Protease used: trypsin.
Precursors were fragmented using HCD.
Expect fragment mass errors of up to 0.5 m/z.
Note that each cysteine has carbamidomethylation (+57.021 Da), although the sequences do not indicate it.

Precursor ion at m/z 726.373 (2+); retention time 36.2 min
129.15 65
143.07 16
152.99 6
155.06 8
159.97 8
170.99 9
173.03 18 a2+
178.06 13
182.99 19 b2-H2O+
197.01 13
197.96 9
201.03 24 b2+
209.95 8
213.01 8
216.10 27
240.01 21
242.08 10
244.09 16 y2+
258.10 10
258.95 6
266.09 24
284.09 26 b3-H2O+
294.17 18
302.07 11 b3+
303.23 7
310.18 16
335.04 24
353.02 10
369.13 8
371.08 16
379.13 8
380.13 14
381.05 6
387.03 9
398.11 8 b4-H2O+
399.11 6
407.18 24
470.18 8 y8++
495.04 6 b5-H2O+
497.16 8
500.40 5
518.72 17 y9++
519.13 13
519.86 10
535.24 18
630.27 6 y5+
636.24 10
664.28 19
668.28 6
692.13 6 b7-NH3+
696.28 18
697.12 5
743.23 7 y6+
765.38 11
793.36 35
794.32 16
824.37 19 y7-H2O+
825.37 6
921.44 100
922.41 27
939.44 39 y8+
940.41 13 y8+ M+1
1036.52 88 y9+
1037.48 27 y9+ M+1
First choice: EATNPPVIQEEKP (prob. 99%)
Modifications: none
Formula: C63H102N16O23
Theoretical neutral mass: 1450.7304 Da
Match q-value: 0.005
Neutral mass: 1450.731 Da
Cleavage: one end was not made by the enzyme
Residues whose order the peaks leave open: E1-A2, P6-V7, Q9-E11, K12-P13